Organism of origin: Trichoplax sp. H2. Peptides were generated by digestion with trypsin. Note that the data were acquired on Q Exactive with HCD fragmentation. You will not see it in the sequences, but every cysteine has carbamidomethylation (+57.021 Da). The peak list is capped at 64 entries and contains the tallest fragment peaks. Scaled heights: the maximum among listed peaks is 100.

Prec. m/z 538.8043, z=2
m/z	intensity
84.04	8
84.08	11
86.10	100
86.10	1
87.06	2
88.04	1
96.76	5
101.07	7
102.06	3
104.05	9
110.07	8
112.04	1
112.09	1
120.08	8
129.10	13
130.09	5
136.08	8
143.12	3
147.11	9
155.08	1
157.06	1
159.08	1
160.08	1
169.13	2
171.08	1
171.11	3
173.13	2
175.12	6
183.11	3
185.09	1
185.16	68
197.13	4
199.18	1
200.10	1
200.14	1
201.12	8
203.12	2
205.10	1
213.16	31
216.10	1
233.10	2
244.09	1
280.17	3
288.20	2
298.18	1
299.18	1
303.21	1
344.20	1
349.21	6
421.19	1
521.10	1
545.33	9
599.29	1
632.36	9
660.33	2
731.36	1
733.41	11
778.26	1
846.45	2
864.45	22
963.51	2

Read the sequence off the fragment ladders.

The precursor at m/z 538.8043 with charge 2+ has a neutral mass of 1075.594 Da.

Start at 19.018 (water plus a proton) and follow the y series from the C-terminus:
y1 147.11: +128.09 = K
y3 349.21: +202.10 = maybe T + T
y5 545.33: +196.12 = a gap that may be P + V (this step gives no order)
y6 632.36: +87.03 = S
y7 733.41: +101.05 = T
y8 864.45: +131.04 = M
y9 963.51: +99.06 = V
The last y ion falls 113.09 short of MH+, which corresponds to L/I

Beginning at a proton (1.007), read the b ions from the N-terminus:
b2 213.16: +212.15 = a gap that may be L/I + V (this step gives no order)
b3 344.20: +131.04 = M

From these steps alone: LVMTS<gap 196.12><gap 202.10>K. Each L may be isoleucine.

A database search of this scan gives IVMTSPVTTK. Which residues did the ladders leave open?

PV accounts for the 196.12 gap (calc. 196.121).
TT accounts for the 202.10 gap (calc. 202.095).
Total: 1075.595 Da calculated, 1075.594 Da from the precursor.

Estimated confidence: almost certain, 99%
Interpreted peaks: 84.08 immonium K-NH3, 86.10 immonium L/I, 104.05 immonium M, 129.10 y1-H2O+, 130.09 y1-NH3+, 147.11 y1+, 169.13 internal PV-CO, 173.13 internal VT-CO, 183.11 internal VT-H2O, 185.09 internal SP, 185.16 a2+, 197.13 internal PV, 201.12 internal VT, 205.10 internal MT-CO, 213.16 b2+, 233.10 internal MT, 280.17 internal PVT-H2O, 298.18 internal PVT, 344.20 b3+, 349.21 y3+, 545.33 y5+, 632.36 y6+, 733.41 y7+, 846.45 y8-H2O+, 864.45 y8+, 963.51 y9+